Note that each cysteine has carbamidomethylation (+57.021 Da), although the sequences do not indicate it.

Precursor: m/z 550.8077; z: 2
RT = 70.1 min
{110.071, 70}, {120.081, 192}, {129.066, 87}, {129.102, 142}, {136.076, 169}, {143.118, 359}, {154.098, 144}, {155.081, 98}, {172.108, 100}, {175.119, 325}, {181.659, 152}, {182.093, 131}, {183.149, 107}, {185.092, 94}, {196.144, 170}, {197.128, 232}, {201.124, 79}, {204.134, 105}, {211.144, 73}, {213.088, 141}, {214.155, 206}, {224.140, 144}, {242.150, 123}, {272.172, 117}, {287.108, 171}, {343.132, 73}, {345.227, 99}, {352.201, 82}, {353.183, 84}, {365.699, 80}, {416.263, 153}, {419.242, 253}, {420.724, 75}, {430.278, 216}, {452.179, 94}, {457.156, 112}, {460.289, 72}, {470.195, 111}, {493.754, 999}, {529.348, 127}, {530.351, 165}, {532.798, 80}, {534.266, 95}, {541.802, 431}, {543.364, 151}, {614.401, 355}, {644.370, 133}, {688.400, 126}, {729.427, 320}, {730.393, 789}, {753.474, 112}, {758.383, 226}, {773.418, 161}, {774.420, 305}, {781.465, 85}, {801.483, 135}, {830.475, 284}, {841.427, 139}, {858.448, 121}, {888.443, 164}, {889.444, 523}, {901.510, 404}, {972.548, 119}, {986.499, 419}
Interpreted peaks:
175.119 → y1
430.278 → y4
543.364 → y5
614.401 → y6
729.427 → y7
830.475 → y8
901.510 → y9
972.548 → y10
182.093 → b2-H2O
172.108 → a2
541.802 → parent-H2O++
Peptide candidates: {"QAATDALAALR": "99%"}
Modified residues: none
Formula: C46H81N15O16
Monoisotopic mass: 1099.5986 Da
Mass error: +2.1 ppm
Explained intensity: 23%
Cleavages seen: 8 of 10
Protein's organism: Mycobacterium tuberculosis
Likely interfering peptide: IPDEDLAGLR, charge 2, m/z 549.79; its peaks: b2 211.144, y3 345.227, y4 416.263, y5 529.348, y6 644.370, y7 773.418, y8 888.443

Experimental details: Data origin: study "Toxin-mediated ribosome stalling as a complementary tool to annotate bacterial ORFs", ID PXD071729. Material from Mycobacterium tuberculosis H37Rv was analysed. Peptides were generated by digestion with trypsin. What were the spectra measured on? Orbitrap Eclipse.